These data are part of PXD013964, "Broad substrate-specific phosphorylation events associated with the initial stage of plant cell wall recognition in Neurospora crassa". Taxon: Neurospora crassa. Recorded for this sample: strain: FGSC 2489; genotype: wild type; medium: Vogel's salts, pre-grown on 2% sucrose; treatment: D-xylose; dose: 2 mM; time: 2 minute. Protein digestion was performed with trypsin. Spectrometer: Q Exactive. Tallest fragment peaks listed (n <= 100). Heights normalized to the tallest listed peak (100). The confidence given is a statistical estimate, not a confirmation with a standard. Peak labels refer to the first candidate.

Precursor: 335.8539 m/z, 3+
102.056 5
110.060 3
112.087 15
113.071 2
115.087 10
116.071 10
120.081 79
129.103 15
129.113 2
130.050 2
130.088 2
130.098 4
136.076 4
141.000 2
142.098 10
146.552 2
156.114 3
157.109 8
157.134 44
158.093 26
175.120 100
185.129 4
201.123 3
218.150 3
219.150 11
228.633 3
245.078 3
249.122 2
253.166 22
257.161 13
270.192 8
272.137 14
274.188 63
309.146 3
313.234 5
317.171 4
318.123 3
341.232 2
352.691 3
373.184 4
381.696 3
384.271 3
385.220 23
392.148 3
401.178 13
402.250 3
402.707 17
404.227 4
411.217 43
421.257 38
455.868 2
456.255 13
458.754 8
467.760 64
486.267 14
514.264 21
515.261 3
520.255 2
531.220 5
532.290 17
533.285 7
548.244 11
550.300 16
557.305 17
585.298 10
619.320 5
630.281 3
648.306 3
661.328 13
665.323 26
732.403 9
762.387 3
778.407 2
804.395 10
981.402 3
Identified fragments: y1 at 175.120, y2 at 274.188, y3 at 421.257, y4 at 550.300, y5 at 665.323, y6^2 at 411.217, y7^2 at 467.760, b2 at 185.129, b3 at 341.232, b4 at 456.255, b4^2 at 228.633, b5 at 585.298, y1-H2O at 157.109, y1-NH3 at 158.093, y2-NH3 at 257.161, y3-NH3 at 404.227, y4-H2O at 532.290, y5-NH3 at 648.306, y6-NH3 at 804.395, y6-NH3^2 at 402.707, y7-H2O^2 at 458.754, a2 at 157.134, a3 at 313.234, a5 at 557.305, int(DE) at 245.078, int(LR) at 270.192, int(RD) at 272.137, int(LRD) at 385.220, int(DEF) at 392.148, int(RDE) at 401.178, int(LRDE) at 514.264, int(RDEF) at 548.244, imm. E at 102.056, imm. R-NH3 at 112.087, imm. F at 120.081, imm. R at 129.113
Interpretation: ALRDEFVR (prob. 99%)
Chemical formula: C44H72N14O13 | Monoisotopic mass: 1004.5403 Da | Backbone bonds with an ion: 7 of 7 | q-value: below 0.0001 | Organism: Neurospora crassa | Stretches of unproven order: none